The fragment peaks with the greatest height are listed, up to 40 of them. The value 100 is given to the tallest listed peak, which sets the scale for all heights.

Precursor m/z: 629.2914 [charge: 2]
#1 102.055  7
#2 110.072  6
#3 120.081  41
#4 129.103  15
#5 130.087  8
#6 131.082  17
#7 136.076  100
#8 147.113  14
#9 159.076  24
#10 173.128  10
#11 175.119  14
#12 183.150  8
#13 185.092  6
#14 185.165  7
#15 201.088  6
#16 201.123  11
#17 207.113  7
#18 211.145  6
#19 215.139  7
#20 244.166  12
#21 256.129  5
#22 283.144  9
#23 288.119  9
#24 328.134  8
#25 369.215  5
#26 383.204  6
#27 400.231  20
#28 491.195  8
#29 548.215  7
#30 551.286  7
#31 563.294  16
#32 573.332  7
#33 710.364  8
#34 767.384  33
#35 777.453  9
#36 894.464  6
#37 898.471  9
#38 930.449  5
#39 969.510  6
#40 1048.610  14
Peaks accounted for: 120.081 is immonium F, 136.076 is immonium Y, 175.119 is y1, 328.134 is b3, 383.204 is y3-NH3, 400.231 is y3, 491.195 is b4, 548.215 is b5, 563.294 is y4, 710.364 is y5, 767.384 is y6, 930.449 is y7
Proposed peptides:
1. C[Pyro-carbamidomethyl]LAYGFYPQR: leaning, 70%
Observed mass: 1256.568 Da

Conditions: Organisms in this study: Homo sapiens and Mus musculus. Metagenome-informed metaproteomics of stool and mucosa was used to profile host, dietary and microbial proteins together in mice and humans under colonization, diet changes, antibiotic perturbation and inflammation. These runs are mouse stool samples taken at different days of an antibiotic (ampicillin) perturbation. The digest was prepared with trypsin. The technique used to fragment the peptides was HCD.